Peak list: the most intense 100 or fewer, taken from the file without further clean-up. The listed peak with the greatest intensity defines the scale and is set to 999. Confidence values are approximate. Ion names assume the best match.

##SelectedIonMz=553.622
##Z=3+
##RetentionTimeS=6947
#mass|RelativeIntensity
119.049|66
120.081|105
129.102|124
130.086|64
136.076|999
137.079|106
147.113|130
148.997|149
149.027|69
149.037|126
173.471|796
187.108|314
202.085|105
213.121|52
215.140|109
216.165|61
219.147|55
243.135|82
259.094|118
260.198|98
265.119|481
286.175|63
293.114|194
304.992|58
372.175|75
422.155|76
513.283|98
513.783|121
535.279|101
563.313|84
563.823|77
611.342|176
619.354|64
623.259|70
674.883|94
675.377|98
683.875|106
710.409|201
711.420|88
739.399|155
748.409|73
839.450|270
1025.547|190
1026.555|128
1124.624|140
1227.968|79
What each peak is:
y1-H2O 129.102
y1-NH3 130.086
imm. Y 136.076
imm. Y isotope 137.079
y1 147.113
internal VS 187.108
internal EI-CO 215.140
internal EI 243.135
internal EE 259.094
y2 260.198
a2 265.119
internal VK[Carboxymethyl] 286.175
b2 293.114
internal EEI 372.175
b3 422.155
y8++ 513.283
y8++ isotope 513.783
y5 611.342
y10++ 619.354
y11-H2O++ 674.883
y11-NH3++ 675.377
y11++ 683.875
y6 710.409
y12-H2O++ 739.399
y12++ 748.409
y7 839.450
y8 1025.547
y8 isotope 1026.555
y9 1124.624
Possible identities: {"YEEIVK[Carboxymethyl]EVSTYIK": "likely, 75%"}

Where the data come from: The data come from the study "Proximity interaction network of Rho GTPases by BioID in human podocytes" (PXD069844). The sample material stems from Homo sapiens. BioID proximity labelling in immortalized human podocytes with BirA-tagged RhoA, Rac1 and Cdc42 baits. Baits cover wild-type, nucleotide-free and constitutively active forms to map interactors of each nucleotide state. Protease for the digest: trypsin. Data acquired on Orbitrap Fusion.